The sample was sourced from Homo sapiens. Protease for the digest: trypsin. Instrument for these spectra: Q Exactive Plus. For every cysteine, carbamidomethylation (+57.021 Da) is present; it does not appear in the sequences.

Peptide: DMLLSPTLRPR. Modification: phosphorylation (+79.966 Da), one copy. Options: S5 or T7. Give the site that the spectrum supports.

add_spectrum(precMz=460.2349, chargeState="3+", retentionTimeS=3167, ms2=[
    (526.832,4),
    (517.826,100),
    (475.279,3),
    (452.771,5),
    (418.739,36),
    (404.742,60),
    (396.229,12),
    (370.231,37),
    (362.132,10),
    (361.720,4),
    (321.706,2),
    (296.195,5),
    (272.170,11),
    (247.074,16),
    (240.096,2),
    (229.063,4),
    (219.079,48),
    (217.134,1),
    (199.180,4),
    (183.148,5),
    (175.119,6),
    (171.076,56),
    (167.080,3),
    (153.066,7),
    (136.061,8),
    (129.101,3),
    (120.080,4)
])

Looking at y5^2 at 321.706 and y6^2 at 370.231, the match is with S5, not with T7. The peptide is DMLLS[Phospho]PTLRPR; the site is S5.

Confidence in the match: 99%
Peaks accounted for: y1 = 175.12; a2 = 219.08; b2-H2O = 229.06; b2 = 247.07; y2 = 272.17; y5^2 = 321.71; y6-NH3^2 = 361.72; y6^2 = 370.23; y7-H3PO4^2 = 404.74; y9-H3PO4^2 = 517.83